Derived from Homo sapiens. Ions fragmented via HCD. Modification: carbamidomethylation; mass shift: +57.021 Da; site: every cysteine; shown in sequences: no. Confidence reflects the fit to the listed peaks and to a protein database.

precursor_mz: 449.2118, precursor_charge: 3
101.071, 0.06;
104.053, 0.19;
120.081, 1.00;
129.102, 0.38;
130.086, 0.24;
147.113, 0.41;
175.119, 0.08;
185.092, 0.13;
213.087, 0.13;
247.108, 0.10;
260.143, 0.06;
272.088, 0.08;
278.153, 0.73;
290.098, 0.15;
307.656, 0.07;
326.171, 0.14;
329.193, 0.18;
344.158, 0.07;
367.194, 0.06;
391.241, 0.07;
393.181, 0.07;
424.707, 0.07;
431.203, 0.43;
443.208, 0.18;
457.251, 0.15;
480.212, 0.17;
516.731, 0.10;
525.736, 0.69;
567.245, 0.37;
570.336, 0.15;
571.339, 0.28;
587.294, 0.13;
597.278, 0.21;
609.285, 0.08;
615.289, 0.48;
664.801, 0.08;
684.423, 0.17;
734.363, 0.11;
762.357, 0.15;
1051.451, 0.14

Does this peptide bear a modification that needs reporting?
Modifications to report: none.

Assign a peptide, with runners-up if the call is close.
QYRPSFSSDMK
How sure: 0.99
Runners-up: none in contention

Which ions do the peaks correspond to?
immonium F = 120.081, y2 = 278.153, b9-H2O(2+) = 525.736, b5-NH3 = 615.289, b3-NH3 = 431.203, y1 = 147.113, y1-H2O = 129.102, y5 = 567.245, y1-NH3 = 130.086, immonium M = 104.053, precursor-H2O(3+) = 443.208, y4 = 480.212, int(SSD) = 290.098, b6-NH3 = 762.357, b9-NH3 = 1051.451, int(PS) = 185.092, y10(2+) = 609.285, int(SSD-H2O) = 272.088, b5-H2O(2+) = 307.656, b7-H2O(2+) = 424.707, y3 = 393.181, a1 = 101.071, y2-H2O = 260.143

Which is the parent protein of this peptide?
Liver carboxylesterase 1 (CES1, P23141), residues 450 to 460.

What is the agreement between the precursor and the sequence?
Computed m/z 449.2117, giving +0.2 ppm error.

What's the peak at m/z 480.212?
m/z 480.212 is identified as y4, representing the last 4 residues (SDMK), charge 1+.

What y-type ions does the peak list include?
y1, y2, y3, y4, y5 and y10.